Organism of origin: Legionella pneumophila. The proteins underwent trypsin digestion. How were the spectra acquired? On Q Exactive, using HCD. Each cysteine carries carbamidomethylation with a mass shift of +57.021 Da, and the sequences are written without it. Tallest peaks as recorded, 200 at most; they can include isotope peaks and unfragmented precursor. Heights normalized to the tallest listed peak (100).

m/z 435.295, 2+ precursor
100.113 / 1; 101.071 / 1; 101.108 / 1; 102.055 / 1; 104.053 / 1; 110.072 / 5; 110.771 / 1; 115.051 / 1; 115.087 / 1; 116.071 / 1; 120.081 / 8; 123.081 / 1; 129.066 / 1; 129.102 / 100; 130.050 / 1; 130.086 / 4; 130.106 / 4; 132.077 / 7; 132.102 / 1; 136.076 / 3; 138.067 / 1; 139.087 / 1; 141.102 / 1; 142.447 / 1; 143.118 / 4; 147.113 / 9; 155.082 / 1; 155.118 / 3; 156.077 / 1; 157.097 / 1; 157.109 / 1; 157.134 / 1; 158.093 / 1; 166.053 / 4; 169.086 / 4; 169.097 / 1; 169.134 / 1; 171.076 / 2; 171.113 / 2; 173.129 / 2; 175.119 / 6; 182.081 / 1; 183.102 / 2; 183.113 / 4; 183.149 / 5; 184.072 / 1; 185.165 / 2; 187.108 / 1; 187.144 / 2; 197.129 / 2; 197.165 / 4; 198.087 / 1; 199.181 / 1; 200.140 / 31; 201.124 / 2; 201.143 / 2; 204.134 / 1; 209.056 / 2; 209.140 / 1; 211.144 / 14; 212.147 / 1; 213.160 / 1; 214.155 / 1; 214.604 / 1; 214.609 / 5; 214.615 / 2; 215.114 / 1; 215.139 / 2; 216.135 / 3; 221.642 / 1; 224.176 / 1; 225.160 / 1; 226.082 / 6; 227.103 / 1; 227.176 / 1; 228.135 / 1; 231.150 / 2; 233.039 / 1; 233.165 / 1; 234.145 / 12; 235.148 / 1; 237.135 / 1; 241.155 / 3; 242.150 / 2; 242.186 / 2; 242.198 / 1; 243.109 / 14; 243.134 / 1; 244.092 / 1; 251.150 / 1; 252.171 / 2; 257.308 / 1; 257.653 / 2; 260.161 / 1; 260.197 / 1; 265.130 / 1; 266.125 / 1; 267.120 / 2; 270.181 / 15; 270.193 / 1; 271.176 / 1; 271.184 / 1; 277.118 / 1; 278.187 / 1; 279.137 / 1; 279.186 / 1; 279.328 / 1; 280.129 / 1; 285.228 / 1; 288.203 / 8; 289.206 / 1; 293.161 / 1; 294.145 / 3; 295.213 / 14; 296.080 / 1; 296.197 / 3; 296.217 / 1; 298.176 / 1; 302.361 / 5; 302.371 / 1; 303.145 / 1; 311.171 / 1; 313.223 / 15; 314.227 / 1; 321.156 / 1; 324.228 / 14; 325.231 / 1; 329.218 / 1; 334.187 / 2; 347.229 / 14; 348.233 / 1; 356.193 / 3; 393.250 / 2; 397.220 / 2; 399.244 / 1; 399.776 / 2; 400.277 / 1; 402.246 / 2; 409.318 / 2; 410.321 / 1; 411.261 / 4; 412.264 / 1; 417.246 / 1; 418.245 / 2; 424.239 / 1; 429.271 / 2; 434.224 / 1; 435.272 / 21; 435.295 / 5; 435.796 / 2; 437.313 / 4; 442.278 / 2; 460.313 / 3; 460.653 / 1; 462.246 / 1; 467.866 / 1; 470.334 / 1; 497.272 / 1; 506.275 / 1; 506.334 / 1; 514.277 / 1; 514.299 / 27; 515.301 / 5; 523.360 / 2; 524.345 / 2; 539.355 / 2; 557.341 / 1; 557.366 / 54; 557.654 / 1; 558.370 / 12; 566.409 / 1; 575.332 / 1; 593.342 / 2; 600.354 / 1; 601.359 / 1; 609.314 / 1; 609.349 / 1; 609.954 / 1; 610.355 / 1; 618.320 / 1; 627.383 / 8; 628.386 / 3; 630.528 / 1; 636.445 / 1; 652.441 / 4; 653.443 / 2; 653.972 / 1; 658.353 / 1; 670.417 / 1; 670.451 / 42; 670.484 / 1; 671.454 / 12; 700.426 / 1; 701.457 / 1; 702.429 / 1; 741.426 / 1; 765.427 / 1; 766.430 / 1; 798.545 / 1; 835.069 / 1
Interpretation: AKLPIISK
Probability correct: 99%
Modifications: none; Formula: C41H76N10O10; Calculated mass: 868.5746 Da; Bonds covered: 7 of 7; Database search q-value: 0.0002; Observed mass: 868.575 Da
Annotated peaks: y1-H2O 129.102, y5 557.366, y6 670.451, b2 200.140, y5-H2O^2+ 270.181, b3 313.223, b3-H2O 295.213, int. LPI 324.228, int. LP 211.144, y3 347.229, y2 234.145, y5 isotope 558.370, y6 isotope 671.454, y1 147.113, int. LP-CO 183.149, precursor^2+ 435.295, int. PIIS 411.261, y1-NH3 130.086, int. LPII 437.313, y6-H2O 652.441, y1-H2O isotope 130.106, b2-NH3 183.113, b3-NH3 296.197, y4 460.313, y2-H2O 216.135, int. IS-CO 173.129, y7^2+ 399.776, y5-H2O 539.355, b4-NH3^2+ 197.129, int. IS 201.124, b4-NH3 393.250, int. KL 242.186, y6-H2O isotope 653.443, b5 523.360, b2 isotope 201.143, precursor^2+ isotope 435.796, y3 isotope 348.233, b3-H2O isotope 296.217, int. II-CO 199.181, b3 isotope 314.227, y3-H2O 329.218, int. LPI isotope 325.231, int. II 227.176, y7^2+ isotope 400.277, y5^2+ 279.186, a3 285.228, y7 798.545, immonium K 101.108, int. PIIS isotope 412.264, int. LP isotope 212.147, y2 isotope 235.148, b6 636.445, b5-NH3 506.334